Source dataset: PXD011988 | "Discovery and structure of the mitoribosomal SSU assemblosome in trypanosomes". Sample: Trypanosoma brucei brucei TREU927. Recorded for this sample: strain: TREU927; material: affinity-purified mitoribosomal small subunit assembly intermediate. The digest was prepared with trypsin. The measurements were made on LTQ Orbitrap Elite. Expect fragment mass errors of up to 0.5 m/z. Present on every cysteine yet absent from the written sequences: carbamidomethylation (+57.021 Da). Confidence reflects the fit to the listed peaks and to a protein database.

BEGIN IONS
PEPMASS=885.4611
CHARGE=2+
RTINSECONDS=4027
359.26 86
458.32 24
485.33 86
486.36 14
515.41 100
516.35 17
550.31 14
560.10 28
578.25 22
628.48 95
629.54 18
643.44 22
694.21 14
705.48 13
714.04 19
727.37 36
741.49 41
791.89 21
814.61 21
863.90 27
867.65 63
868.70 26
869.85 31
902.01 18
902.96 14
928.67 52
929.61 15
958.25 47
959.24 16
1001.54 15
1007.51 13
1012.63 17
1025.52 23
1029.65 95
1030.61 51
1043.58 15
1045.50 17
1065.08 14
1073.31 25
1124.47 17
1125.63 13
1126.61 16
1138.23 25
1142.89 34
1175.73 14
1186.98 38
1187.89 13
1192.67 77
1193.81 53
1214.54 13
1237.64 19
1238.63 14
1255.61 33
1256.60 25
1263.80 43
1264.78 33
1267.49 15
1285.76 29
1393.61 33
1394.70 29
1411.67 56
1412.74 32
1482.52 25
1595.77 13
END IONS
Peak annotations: 515.41 (y5) | 628.48 (y6) | 1029.65 (y10) | 359.26 (y3) | 1192.67 (y11) | 1411.67 (b13) | 1193.81 (y11 M+1) | 928.67 (y9) | 1030.61 (y10 M+1) | 1263.80 (y12) | 741.49 (b6) | 727.37 (y7) | 1255.61 (b11) | 1264.78 (y12 M+1) | 1412.74 (b13 M+1) | 1256.60 (b11 M+1) | 458.32 (y4) | 1025.52 (b9-H2O) | 578.25 (b5) | 814.61 (y8) | 714.04 (y13^2) | 1237.64 (b11-H2O) | 629.54 (y6 M+1) | 1124.47 (b10-H2O) | 516.35 (y5 M+1) | 1012.63 (y10-NH3) | 1043.58 (b9) | 929.61 (y9 M+1) | 550.31 (a5) | 1175.73 (y11-NH3) | 1595.77 (b15) | 1125.63 (b10-H2O M+1)
Best candidate: EDVYAYTNSVLGVALR
Confidence in the match: fairly confident, 90%
PTMs: none; Molecular formula: C79H124N20O26; Precursor mass error: +4.6 ppm; Bonds covered: 12 of 15; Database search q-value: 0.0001; Order not shown by the fragments: E1-V3, A14-L15